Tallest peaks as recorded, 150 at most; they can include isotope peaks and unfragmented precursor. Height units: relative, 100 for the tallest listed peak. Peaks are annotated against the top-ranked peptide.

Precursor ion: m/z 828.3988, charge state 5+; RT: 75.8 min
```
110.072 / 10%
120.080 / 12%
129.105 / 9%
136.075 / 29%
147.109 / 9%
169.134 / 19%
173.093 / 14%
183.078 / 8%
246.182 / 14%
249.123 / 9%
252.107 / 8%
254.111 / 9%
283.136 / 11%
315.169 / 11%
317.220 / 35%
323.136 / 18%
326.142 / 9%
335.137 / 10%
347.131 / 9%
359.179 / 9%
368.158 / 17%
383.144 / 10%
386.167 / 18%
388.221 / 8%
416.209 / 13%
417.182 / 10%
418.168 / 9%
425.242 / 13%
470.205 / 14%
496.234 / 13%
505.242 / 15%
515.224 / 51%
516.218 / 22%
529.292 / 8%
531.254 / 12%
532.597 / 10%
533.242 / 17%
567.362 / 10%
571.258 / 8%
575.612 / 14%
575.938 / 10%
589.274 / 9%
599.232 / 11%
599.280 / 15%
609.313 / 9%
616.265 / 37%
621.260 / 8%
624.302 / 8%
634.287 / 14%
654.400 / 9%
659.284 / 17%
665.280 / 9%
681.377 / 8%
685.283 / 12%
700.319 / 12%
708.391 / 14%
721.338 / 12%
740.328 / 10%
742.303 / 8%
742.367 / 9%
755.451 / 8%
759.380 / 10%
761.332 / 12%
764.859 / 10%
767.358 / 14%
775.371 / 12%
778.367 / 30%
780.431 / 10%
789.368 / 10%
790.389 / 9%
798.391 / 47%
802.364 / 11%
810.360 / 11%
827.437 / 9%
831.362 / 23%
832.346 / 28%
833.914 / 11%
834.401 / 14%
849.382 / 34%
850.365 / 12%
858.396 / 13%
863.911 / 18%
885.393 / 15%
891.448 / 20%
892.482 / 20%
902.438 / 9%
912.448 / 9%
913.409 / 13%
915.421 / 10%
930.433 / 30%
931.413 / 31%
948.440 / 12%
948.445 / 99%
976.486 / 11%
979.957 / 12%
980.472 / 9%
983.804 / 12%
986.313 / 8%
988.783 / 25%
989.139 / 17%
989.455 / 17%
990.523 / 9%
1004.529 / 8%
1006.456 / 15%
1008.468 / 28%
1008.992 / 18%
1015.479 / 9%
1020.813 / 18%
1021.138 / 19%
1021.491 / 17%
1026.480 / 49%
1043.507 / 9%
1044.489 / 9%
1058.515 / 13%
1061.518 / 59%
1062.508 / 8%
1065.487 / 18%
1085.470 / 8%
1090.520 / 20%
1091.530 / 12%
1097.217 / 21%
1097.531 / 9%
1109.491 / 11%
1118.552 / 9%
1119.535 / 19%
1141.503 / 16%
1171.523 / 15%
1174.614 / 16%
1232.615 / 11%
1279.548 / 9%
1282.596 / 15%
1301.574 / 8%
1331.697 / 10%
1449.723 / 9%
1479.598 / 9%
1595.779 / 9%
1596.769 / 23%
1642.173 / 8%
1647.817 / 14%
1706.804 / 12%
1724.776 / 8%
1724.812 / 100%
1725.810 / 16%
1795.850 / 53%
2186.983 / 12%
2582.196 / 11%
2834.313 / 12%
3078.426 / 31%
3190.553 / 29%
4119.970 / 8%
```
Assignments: y2 +VK at 246.182; y3 +A at 317.220; y5 +HI at 567.362; y6 +S at 654.400; y7 +T at 755.451; y8 +H at 892.482; y11²⁺ +LDC[Glutathione] at 764.859; y13 +PV at 1724.812; y13³⁺ at 575.612; y14 +A at 1795.850; y14³⁺ at 599.280; y15²⁺ +Y at 979.957; y16²⁺ +G at 1008.468; y17²⁺ +N at 1065.487; y18 +G at 2186.983; y19³⁺ +I at 767.358; y22 +PGQ at 2582.196; y25³⁺ +MNH at 988.783; y26³⁺ +I at 1026.480; y27 +I at 3190.553; y27²⁺ at 1595.779; y28³⁺ +V at 1097.217; b4 at 386.167; b5 +F at 533.242; b6 +T at 634.287; b8 +SQ at 849.382; b9 +V at 948.440; b10 +I at 1061.518; b11 +I at 1174.614; b18²⁺ at 976.486; b21²⁺ +GNG at 1090.520; y13-H2O at 1706.804; y18-NH3²⁺ at 1085.470; y22-H2O²⁺ at 1282.596; b2-H2O at 183.078; b3-H2O at 254.111; b4-H2O at 368.158; b5-H2O at 515.224; b5-NH3 at 516.218; b6-H2O at 616.265; b8-H2O at 831.362; b8-NH3 at 832.346; b9-H2O at 930.433; b9-NH3 at 931.413; b10-H2O at 1043.507; b10-NH3 at 1044.489; a2 at 173.093; a5 at 505.242; internal FT at 249.123; internal NH at 252.107; internal NGY at 335.137; internal PVLD at 425.242; internal IMNH at 496.234; imm(H) at 110.072; imm(F) at 120.080; imm(Y) at 136.075; y13+i at 1725.810
Putative peptide: EAANFTSQVIIMNHPGQIGNGYAPVLDC[Glutathione]HTSHIAVK
Match probability: 75%
Next best: other - 25%

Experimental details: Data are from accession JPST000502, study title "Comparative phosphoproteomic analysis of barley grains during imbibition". Recorded for this sample: organism: Hordeum vulgare; strain: Golden Promise; material: embryo; extract: phosphopeptide enrichment (HAMMOC, titania). Proteolytic enzyme: trypsin. Mass spectrometer: TripleTOF 5600.